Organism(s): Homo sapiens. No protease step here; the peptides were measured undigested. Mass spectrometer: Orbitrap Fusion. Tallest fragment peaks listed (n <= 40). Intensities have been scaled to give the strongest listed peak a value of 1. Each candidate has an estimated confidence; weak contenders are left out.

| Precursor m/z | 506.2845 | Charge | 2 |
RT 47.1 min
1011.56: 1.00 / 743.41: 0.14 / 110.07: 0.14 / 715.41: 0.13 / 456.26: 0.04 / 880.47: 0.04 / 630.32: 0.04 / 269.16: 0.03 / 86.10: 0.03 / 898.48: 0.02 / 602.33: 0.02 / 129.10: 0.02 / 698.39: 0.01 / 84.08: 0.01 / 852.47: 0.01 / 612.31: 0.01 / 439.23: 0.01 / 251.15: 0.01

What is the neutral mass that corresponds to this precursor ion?
1010.554 Da, from (m/z − 1.00728) × 2.

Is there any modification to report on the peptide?
No, nothing to report.

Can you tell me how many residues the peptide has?
Residue count: 9.

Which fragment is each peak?
269.16,y2
456.26,b4
630.32,b6
743.41,b7
880.47,b8
251.15,y2-H2O
439.23,b4-NH3
612.31,b6-H2O
602.33,a6
715.41,a7
852.47,a8
1011.56,p
86.10,immonium L/I
110.07,immonium H

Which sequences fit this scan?
RLADSSLHL - 0.99

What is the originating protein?
Mastermind-like protein 1 (MAML1, Q92585), residues 190 to 198.

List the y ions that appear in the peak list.
y2.

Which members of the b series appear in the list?
b4, b6, b7 and b8.